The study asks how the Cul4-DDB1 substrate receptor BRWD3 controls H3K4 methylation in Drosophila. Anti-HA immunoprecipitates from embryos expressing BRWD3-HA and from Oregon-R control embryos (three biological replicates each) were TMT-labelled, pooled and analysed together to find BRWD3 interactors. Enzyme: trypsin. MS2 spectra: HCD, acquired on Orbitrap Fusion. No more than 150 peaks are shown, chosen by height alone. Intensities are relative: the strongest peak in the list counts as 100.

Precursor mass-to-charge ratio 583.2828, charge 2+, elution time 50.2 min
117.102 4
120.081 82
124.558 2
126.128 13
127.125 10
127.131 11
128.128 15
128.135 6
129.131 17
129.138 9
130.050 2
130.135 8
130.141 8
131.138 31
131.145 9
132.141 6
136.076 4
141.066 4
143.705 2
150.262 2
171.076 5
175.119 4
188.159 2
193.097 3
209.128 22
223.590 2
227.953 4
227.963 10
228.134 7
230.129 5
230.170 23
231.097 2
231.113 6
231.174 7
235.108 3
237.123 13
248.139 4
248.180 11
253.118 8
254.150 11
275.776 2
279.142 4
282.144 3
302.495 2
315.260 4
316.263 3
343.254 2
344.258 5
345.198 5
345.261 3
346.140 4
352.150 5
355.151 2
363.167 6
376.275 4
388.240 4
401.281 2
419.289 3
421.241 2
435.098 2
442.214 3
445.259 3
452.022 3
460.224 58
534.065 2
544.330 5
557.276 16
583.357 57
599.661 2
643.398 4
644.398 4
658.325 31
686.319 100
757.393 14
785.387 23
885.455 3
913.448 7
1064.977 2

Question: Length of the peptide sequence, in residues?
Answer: Residues: 8.

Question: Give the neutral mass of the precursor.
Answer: 1164.551 Da = 2 × (m/z − 1.00728).

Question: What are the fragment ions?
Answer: 253.118 y2 +FS, 345.198 b1 +(tmt)-D, 460.224 b2 +D, 557.276 b3 +P, 686.319 b4 +E, 785.387 b5 +V, 913.448 b6 +Q, 235.108 y2-H2O, 363.167 y3-H2O, 442.214 b2-H2O, 658.325 a4, 757.393 a5, 885.455 a6, 228.134 int(VQ), 120.081 imm. F, 230.170 whole tag, 126.128 reporter ion, 127.125 reporter ion, 127.131 reporter ion, 128.128 reporter ion, 128.135 reporter ion, 129.131 reporter ion, 129.138 reporter ion, 130.135 reporter ion, 130.141 reporter ion, 131.138 reporter ion, 131.145 reporter ion, 132.141 reporter ion iso1, 231.174 whole tag iso1

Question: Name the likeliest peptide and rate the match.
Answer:
#1 (tmt)-DDPEVQFS | 98%

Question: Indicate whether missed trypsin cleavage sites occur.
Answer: It has none.